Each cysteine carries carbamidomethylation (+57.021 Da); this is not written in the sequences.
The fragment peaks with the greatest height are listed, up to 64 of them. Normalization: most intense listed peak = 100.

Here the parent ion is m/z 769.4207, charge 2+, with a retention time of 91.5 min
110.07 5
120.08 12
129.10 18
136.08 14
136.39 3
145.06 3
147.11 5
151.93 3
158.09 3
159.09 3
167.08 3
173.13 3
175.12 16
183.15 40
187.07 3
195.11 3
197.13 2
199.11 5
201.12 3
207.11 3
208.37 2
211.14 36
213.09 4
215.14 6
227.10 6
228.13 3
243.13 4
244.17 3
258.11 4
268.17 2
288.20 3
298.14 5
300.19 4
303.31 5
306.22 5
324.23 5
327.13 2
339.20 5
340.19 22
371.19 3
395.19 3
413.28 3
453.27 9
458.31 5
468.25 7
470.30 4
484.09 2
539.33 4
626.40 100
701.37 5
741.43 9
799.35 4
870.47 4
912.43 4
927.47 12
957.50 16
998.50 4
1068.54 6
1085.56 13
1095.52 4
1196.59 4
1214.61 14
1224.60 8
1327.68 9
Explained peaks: y(1)-NH3 = 158.09, y(1) = 175.12, a(2) = 183.15, b(2) = 211.14, internal-DP = 213.09, internal-LE-CO = 215.14, internal-LE = 243.13, internal-EQ = 258.11, y(2) = 288.20, b(3)-H2O = 306.22, b(3) = 324.23, internal-PAGL = 339.20, internal-PLE = 340.19, internal-LEQ = 371.19, b(4) = 453.27, y(4) = 458.31, internal-PLEQ = 468.25, y(6) = 626.40, y(7) = 741.43, y(8) = 870.47, b(8) = 912.43, y(9) = 957.50, y(10)-NH3 = 1068.54, y(10) = 1085.56, y(11)-H2O = 1196.59, y(11) = 1214.61, y(12) = 1327.68
Matches:
1) LPLEQSEDPAGLIR (99%)
Theoretical neutral mass: 1536.8148 Da
Precursor mass error: +7.8 ppm
Intensity explained: 67%
Bonds covered: 10 of 13
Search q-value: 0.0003
Species: Mus musculus
Neutral mass: 1536.827 Da
Order taken from the database: L1-P2, P9-A10, G11-L12

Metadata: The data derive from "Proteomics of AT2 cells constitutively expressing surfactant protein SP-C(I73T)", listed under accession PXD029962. The sample originates from Mus musculus. Recorded for this sample: strain: C57BL/6J; material: isolated lung alveolar type 2 cells; genotype: Sftpc I73T knock-in (I73T/CreERT). Digest: trypsin. Mass spectrometer Q Exactive HF, fragmentation HCD.